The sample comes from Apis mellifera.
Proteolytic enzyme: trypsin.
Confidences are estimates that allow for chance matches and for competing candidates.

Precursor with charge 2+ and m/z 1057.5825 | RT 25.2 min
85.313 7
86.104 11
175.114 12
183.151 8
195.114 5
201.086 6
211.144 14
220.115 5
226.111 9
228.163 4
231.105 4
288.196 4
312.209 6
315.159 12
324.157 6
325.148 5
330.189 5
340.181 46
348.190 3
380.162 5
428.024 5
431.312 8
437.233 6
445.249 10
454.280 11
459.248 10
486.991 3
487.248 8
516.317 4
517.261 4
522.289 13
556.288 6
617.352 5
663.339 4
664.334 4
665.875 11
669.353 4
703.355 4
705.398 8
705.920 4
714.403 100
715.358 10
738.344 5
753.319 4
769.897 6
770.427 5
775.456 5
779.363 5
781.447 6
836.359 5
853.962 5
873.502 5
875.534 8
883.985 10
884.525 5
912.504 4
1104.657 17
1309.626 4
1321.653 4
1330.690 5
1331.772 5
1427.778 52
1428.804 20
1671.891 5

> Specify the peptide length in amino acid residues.
It contains 18 residues.

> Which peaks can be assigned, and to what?
175.114	y1 +R
288.196	y2 +I
516.317	y4 +EV
781.447	y6 +QH
1104.657	y9 +PII
617.352	y10 2+ +E
665.875	y11 2+ +P
1427.778	y12 +P
714.403	y12 2+
883.985	y15 2+ +PLE
348.190	b3 +FSI
445.249	b4 +P
705.398	y12-H2O 2+
769.897	y13-H2O 2+
770.427	y13-NH3 2+
330.189	b3-H2O
669.353	b6-H2O
183.151	internal IP-CO
195.114	internal PP
211.144	internal IP
324.157	internal EPP
340.181	internal PLE
437.233	internal PLEP
663.339	internal PLEPPE
1428.804	y12 13C

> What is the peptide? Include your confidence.
FSIPLEPPEPIIQHEVIR
Reliability: 0.99

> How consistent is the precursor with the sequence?
The expected m/z is 1057.5859, making the error -3.2 ppm.

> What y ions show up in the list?
y1, y2, y4, y6, y9, y10, y11, y12 and y15.

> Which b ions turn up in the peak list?
b3 and b4.

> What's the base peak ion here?
mz=714.403; ion=y12 2+; description=the last 12 residues (PPEPIIQHEVIR), charge 2+